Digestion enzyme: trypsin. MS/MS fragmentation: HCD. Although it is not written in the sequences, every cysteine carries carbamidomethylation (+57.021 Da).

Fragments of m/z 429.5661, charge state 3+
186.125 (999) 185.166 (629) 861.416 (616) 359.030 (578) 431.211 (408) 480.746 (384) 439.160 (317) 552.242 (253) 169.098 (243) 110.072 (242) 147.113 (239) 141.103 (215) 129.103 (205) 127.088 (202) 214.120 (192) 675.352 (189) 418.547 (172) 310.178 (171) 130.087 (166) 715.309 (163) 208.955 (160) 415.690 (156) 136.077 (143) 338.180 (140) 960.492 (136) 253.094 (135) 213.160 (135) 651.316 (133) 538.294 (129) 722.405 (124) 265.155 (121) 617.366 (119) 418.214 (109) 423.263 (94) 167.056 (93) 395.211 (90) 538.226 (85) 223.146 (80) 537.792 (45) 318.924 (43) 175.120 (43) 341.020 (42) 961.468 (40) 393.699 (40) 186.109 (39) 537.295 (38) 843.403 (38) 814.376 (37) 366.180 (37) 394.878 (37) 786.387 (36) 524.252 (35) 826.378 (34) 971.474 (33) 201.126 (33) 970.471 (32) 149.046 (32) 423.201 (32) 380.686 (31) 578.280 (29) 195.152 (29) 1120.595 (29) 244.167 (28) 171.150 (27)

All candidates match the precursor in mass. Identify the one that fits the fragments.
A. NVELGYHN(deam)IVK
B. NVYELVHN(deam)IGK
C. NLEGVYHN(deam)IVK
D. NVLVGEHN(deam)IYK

NVLVGEHN(deam)IYK, candidate D.

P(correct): 0.99
Fragment annotation: 147.113 y1+, 310.178 y2+, 423.263 y3+, 538.294 y4+, 675.352 y5+, 338.180 y5++, 861.416 y7+, 431.211 y7++, 960.492 y8+, 480.746 y8++, 214.120 b2+, 129.103 y1-H2O+, 130.087 y1-NH3+, 786.387 y6-H2O+, 393.699 y6-H2O++, 843.403 y7-H2O+, 186.125 a2+, 185.166 int. VL-CO, 213.160 int. VL, 253.094 int. HN(deam), 366.180 int. HN(deam)I, 423.201 int. VGEH, 439.160 int. GEHN(deam), 110.072 immonium H, 136.077 immonium Y